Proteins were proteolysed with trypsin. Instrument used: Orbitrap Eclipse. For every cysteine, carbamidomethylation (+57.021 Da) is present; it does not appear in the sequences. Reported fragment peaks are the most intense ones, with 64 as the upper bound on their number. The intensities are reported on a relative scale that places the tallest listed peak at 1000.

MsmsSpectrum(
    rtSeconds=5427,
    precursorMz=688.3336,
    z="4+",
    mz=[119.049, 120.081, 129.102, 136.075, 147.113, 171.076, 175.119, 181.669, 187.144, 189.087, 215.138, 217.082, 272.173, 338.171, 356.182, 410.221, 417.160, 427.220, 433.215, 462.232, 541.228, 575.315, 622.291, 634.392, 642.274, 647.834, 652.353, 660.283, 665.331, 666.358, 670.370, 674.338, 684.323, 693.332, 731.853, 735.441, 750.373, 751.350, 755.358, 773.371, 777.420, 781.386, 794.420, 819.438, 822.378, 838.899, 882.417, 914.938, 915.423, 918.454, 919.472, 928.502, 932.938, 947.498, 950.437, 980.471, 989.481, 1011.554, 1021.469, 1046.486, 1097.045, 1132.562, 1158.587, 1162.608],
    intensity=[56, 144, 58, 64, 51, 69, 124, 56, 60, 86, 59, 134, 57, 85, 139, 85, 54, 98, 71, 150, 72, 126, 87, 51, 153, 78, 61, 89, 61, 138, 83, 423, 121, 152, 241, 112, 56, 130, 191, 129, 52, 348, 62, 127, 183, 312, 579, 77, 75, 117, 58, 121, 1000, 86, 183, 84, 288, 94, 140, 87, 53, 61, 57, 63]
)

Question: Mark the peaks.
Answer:
175.12 y1
462.23 y4
575.32 y5
819.44 y7
410.22 y7 2+
947.50 y8
674.34 y11 2+
731.85 y12 2+
781.39 y13 2+
838.90 y14 2+
882.42 y15 2+
932.94 y16 2+
622.29 y16 3+
989.48 y17 2+
217.08 b2
417.16 b4
660.28 b7
773.37 b8
665.33 y11-H2O 2+
980.47 y17-H2O 2+
1158.59 y21-H2O 2+
541.23 b6-H2O
642.27 b7-H2O
755.36 b8-H2O
189.09 a2
187.14 TL-CO internal
215.14 TL internal
120.08 imm F

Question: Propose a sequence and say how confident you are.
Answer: TDAEAATLITSDVDERDQPFITGER (confidence 99%)

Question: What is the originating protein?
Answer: Isocitrate lyase (icl, P9WKK7), residues 229 to 253.

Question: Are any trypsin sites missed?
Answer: 1 missed, following R16.